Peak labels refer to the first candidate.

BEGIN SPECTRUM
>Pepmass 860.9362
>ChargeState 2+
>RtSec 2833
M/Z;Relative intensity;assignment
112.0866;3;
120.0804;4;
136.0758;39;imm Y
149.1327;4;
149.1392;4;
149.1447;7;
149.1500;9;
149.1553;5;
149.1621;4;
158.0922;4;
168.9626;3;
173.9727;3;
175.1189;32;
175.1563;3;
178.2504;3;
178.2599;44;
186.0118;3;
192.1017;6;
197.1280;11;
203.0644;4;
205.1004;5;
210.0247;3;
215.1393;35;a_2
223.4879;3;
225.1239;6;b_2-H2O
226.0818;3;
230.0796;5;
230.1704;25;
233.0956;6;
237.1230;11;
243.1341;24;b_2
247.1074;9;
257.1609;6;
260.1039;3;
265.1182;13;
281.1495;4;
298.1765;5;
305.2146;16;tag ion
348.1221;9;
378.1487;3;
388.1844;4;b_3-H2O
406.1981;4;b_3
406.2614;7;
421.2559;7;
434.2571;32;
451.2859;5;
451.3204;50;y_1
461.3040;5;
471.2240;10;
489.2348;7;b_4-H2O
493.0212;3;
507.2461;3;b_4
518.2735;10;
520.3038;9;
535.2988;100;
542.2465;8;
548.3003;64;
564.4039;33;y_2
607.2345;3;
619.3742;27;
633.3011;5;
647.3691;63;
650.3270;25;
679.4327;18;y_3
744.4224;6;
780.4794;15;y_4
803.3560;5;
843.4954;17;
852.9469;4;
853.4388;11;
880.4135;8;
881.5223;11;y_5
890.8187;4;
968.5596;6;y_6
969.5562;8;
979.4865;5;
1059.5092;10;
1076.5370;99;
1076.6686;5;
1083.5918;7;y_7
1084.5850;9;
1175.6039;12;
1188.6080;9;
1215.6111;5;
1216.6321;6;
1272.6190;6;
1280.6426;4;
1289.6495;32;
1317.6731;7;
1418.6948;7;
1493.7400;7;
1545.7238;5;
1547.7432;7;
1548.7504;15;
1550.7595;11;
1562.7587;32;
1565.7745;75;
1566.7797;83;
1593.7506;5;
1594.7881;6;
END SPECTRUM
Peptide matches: {"EIYTMDSTTDIK[TMTpro]": "confident"}
Chemical formula: C68[13C]7H122N14[15N]2O27S | Monoisotopic mass: 1719.8562 Da | Mass error: +1.0 ppm | Intensity explained: 19% | Bonds covered: 10 of 11 | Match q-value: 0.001 | Precursor neutral mass: 1719.858 Da

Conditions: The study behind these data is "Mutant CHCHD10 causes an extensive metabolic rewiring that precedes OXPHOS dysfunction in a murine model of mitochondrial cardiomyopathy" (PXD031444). The sample material stems from Mus musculus. Experimental condition: material: heart. Digested with trypsin. Spectra were acquired by HCD fragmentation; the instrument was Orbitrap Fusion Lumos.